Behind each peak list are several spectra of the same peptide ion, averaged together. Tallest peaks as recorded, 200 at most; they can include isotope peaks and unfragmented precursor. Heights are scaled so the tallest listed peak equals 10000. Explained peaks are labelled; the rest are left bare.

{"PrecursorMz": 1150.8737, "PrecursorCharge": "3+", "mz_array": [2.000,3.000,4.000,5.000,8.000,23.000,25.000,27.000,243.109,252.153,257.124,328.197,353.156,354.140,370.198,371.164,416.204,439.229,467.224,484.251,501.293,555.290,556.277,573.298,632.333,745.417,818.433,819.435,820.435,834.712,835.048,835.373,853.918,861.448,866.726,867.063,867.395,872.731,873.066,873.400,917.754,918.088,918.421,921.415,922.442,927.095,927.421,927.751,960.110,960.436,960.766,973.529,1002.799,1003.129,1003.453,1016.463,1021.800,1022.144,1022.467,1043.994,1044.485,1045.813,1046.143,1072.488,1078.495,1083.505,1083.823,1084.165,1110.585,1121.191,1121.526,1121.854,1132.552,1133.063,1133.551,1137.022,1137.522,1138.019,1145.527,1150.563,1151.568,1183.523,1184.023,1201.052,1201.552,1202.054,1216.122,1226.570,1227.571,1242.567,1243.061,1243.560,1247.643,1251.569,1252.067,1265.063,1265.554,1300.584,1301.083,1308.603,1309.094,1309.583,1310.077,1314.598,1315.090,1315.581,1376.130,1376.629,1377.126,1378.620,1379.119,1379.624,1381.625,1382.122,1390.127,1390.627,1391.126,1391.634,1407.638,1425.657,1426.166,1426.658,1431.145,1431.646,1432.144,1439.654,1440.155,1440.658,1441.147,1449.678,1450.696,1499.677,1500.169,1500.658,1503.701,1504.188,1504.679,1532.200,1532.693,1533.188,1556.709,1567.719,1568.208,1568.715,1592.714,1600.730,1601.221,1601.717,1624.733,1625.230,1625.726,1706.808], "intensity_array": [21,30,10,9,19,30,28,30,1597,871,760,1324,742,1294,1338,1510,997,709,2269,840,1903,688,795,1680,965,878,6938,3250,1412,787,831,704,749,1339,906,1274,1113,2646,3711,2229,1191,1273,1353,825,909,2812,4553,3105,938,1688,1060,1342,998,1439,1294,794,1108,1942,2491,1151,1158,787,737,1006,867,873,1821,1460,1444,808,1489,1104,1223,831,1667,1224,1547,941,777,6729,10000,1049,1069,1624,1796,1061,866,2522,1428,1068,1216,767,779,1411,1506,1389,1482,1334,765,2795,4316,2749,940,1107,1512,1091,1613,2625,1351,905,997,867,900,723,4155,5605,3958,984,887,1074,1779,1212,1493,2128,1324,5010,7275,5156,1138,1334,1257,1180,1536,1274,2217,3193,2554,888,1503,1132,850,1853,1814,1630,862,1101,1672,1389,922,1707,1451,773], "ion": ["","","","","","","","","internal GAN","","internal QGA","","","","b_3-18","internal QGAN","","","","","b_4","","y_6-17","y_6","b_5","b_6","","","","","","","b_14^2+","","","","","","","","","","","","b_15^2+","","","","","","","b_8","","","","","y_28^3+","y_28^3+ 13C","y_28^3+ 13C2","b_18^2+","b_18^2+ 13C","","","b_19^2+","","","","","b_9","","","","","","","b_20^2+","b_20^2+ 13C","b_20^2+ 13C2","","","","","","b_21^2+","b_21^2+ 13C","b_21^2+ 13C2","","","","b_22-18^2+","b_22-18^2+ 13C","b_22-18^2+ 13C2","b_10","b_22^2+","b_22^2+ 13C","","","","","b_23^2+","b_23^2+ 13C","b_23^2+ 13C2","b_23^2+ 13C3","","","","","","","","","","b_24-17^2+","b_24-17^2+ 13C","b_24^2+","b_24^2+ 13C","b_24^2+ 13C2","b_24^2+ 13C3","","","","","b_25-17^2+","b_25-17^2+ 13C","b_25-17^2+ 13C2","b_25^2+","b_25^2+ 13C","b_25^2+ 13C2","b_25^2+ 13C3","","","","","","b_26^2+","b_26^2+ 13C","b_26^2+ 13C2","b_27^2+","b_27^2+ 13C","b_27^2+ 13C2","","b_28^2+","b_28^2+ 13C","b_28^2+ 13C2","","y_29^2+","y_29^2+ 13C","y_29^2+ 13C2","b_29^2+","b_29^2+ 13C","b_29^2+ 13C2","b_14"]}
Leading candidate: LHHIMLDIHHAC[+57.0215]VEHGGEGEQTNYVQGANIA [very strong]
Modified residues: carbamidomethylation on C12
Chemical formula: C147H224N46O47S2
Cleavages seen: 22 of 30
Taxon: Escherichia coli

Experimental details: The material is from Escherichia coli. Precursor fragmentation: HCD.